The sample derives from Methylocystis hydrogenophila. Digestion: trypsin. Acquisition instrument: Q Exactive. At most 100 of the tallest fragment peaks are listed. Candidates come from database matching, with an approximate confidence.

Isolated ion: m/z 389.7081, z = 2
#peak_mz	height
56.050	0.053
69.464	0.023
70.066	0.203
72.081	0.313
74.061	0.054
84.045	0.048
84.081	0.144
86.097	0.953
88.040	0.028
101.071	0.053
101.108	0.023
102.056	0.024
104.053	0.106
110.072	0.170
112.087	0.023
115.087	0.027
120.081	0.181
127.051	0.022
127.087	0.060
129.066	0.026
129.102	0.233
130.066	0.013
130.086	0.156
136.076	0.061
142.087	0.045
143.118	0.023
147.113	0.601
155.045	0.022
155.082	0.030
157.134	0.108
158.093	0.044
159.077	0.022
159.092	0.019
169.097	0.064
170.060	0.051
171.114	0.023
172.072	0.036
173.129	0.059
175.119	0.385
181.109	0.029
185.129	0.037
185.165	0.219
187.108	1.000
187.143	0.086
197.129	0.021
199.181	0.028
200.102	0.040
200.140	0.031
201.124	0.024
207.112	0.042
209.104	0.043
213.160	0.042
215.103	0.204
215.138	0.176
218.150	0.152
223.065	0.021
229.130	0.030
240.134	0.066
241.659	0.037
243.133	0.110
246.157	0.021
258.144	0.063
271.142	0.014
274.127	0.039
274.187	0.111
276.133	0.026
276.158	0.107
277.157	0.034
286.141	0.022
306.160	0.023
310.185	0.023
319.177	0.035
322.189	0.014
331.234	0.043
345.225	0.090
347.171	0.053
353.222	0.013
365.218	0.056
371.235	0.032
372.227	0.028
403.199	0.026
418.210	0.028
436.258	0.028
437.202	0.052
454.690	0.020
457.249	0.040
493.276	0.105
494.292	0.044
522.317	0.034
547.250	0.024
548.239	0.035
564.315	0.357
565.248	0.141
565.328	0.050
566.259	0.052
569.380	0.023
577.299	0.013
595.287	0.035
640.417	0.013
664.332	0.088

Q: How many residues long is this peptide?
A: 8 residues.

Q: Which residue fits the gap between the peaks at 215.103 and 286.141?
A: The spacing of 71.038 matches alanine (A), whose residue mass is 71.037.

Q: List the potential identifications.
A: DVAGAFAK [secure]

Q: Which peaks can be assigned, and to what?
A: 72.081: Imm-V | 84.081: Imm-K-NH3 | 88.040: a1 | 101.108: Imm-K | 120.081: Imm-F | 129.102: y1-H2O | 130.086: y1-NH3 | 147.113: y1 | 187.108: a2 | 200.102: AGA internal | 200.140: y2-H2O | 201.124: y2-NH3 | 215.103: b2 | 218.150: y2 | 258.144: a3 | 276.133: GAF internal | 286.141: b3 | 347.171: AGAF internal | 365.218: y3 | 436.258: y4 | 493.276: y5 | 564.315: y6